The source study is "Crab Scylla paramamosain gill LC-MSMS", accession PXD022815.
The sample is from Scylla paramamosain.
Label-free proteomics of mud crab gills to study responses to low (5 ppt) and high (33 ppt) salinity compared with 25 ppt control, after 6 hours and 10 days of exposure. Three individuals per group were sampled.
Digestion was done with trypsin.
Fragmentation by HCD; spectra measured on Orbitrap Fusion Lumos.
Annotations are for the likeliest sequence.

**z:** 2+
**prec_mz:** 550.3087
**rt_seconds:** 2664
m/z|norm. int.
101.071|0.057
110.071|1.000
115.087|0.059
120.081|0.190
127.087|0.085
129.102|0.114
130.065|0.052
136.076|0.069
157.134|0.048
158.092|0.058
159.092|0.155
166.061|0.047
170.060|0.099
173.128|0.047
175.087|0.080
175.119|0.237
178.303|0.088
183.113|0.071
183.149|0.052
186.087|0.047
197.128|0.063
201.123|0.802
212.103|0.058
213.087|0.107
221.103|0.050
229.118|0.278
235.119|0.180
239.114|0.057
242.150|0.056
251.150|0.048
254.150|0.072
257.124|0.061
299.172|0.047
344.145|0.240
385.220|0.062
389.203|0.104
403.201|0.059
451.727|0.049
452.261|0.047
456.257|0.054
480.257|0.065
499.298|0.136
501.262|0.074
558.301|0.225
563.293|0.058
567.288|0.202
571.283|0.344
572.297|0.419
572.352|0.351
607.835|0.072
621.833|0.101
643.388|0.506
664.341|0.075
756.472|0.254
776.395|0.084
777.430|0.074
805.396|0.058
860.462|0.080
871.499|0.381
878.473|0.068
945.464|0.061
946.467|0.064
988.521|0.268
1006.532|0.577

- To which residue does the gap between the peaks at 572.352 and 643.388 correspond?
  The gap comes to 71.036. The residue that fits is alanine (A), residue mass 71.037.

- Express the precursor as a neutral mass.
  It comes to 1098.603 Da, via (m/z − 1.00728) × 2.

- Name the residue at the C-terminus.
  R, arginine.

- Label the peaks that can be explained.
  175.119 (y1+ +R); 572.352 (y5+); 643.388 (y6+ +A); 756.472 (y7+ +L); 871.499 (y8+ +D); 229.118 (b2+ +DL); 344.145 (b3+ +D); 158.092 (y1-NH3+); 201.123 (a2+); 242.150 (internal LAG); 257.124 (internal AGQ); 299.172 (internal GQL); 101.071 (imm. Q)

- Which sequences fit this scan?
    DLDLAGQLVR - 0.99

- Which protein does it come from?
  FAS1 domain-containing protein (O3P69_006221, A0AAW0U9L5), residues 590 to 599.

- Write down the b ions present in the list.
  b2 and b3.

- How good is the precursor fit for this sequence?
  Calc. m/z 550.3089, error -0.4 ppm.